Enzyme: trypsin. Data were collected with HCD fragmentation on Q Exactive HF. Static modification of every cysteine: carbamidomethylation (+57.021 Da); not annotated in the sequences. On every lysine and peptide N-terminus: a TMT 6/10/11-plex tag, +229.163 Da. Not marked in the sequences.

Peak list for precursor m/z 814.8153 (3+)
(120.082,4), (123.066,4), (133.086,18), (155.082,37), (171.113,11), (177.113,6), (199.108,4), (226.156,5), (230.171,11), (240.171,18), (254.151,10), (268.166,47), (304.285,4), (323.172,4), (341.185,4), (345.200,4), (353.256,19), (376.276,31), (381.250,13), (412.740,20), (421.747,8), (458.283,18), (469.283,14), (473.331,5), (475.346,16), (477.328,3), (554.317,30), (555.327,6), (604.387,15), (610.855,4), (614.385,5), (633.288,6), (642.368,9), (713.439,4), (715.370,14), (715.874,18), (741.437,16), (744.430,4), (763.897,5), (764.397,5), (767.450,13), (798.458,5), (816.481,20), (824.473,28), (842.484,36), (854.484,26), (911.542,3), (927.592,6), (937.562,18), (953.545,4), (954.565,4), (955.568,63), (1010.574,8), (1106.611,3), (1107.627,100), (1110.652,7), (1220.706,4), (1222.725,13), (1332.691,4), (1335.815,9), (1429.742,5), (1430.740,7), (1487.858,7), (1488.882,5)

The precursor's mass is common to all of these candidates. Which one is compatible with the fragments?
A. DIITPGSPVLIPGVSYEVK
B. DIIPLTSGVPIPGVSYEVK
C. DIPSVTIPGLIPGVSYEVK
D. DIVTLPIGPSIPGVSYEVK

DIPSVTIPGLIPGVSYEVK, candidate C. Matched b and y ions by option: 15 for A, 15 for B, 21 for C and 15 for D.

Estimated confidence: near certain, 99%
Explained peaks:
int. PG 155.08
int. GL 171.11
intact tag 230.17
int. PGV 254.15
int. IPG 268.17
int. PGVS 341.19
b1 345.20
y1 376.28
int. IPGL 381.25
b2 458.28
y2 475.35
y8²⁺ 554.32
y3 604.39
y9²⁺ 610.86
int. PGVSYE 633.29
b4 642.37
a5 713.44
b5 741.44
y12²⁺ 744.43
y4 767.45
b6-H2O 824.47
b6 842.48
y5 854.48
b7-H2O 937.56
y6 953.55
b7 955.57
y7 1010.57
y8 1107.63
y9 1220.71
b10 1222.73
b11 1335.82
y12 1487.86